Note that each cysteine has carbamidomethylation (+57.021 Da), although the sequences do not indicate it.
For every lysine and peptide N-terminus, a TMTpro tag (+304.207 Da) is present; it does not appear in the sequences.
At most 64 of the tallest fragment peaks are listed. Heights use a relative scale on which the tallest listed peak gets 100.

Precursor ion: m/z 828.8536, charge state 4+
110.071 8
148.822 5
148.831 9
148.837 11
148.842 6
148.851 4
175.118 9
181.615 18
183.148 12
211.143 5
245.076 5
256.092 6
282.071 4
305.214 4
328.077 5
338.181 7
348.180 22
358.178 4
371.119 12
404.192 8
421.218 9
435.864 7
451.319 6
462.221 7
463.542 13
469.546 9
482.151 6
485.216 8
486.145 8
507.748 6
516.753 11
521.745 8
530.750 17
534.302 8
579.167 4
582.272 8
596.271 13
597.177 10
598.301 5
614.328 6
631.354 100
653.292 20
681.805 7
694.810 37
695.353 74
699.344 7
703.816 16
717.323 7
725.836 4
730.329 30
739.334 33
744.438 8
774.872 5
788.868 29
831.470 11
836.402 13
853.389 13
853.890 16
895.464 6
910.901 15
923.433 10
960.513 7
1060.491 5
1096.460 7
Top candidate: SCFHSHMNTAVEDAS[Phospho]DDESIPIM[Oxidation]YR (85%); else SCFHSHMNTAVEDASDDES[Phospho]IPIM[Oxidation]YR (10%)
The fragments leave the site open.
Formula: C129[13C]7H208N35[15N]2O51PS3
Calculated mass: 3311.3895 Da
Precursor mass error: -1.3 ppm
Share of listed intensity explained: 76%
Bonds covered: 17 of 24
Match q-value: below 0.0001
Protein's organism: Homo sapiens
Order not shown by the fragments: S1-F3, A14-E18, S19-I20
Assigned peaks for the leading candidate:
175.118 y(1)
338.181 y(2)
485.216 y(3)
598.301 y(4)
695.353 y(5)
348.180 y(5)^2+
895.464 y(7)
699.344 b(3)
836.402 b(4)
923.433 b(5)
462.221 b(5)^2+
1060.491 b(6)
530.750 b(6)^2+
596.271 b(7)^2+
653.292 b(8)^2+
435.864 b(8)^3+
703.816 b(9)^2+
469.546 b(9)^3+
739.334 b(10)^2+
788.868 b(11)^2+
853.389 b(12)^2+
910.901 b(13)^2+
421.218 y(3)-CH4SO
534.302 y(4)-CH4SO
631.354 y(5)-CH4SO
744.438 y(6)-CH4SO
831.470 y(7)-CH4SO
960.513 y(8)-CH4SO
521.745 b(6)-H2O^2+
694.810 b(9)-H2O^2+
730.329 b(10)-H2O^2+
183.148 internal IP-CO
211.143 internal IP
245.076 internal ED
358.178 internal PIM[Oxidation]
110.071 H immonium
305.214 cleaved tag
853.890 b(12)^2+ iso1

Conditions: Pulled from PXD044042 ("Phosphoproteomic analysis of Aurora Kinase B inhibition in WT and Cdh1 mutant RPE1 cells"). In terms of species, the sample is from Homo sapiens. Conditions of this sample: strain: RPE1; material: cells; tmt mix: wild type and Cdh1 mutant, barasertib and untreated. Proteolysis was carried out with trypsin. Instrument used: Orbitrap Eclipse. Fragmentation used: HCD.